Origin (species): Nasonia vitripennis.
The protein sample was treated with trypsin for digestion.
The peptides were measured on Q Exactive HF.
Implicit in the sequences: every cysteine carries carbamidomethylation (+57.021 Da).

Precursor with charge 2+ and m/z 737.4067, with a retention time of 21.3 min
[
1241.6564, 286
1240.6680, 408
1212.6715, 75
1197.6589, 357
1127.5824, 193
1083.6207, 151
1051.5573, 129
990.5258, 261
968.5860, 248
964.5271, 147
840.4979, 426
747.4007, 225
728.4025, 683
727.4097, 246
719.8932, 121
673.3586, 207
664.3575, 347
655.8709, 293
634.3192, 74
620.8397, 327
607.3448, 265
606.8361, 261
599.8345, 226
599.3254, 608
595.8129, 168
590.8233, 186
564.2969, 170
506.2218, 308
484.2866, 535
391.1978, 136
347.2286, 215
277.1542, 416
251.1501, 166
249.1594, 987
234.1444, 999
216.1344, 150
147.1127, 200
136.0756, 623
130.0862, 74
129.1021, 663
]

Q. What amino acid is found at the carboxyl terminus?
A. The residue is lysine (K).

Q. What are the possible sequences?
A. YLNDKLKDHISK (99%)

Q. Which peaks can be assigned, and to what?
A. {"147.1127": "y1", "234.1444": "y2", "347.2286": "y3", "484.2866": "y4", "727.4097": "y6", "840.4979": "y7", "968.5860": "y8", "1083.6207": "y9", "1197.6589": "y10", "655.8709": "y11++", "277.1542": "b2", "391.1978": "b3", "506.2218": "b4", "634.3192": "b5", "747.4007": "b6", "990.5258": "b8", "1127.5824": "b9", "564.2969": "b9++", "1240.6680": "b10", "620.8397": "b10++", "664.3575": "b11++", "129.1021": "y1-H2O", "130.0862": "y1-NH3", "216.1344": "y2-H2O", "590.8233": "y10-NH3++", "249.1594": "a2", "1212.6715": "a10", "728.4025": "precursor-H2O++", "251.1501": "internal HI", "136.0756": "Imm-Y"}

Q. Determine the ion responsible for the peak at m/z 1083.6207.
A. You are looking at y9 at m/z 1083.6207, which corresponds to the last 9 residues (DKLKDHISK), charge 1+.

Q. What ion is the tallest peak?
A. You are looking at y2 at m/z 234.1444, which corresponds to the last 2 residues (SK), charge 1+.

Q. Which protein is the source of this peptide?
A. Heat shock protein 83 (100114164, A0A7M7G1R4), residues 623 to 634.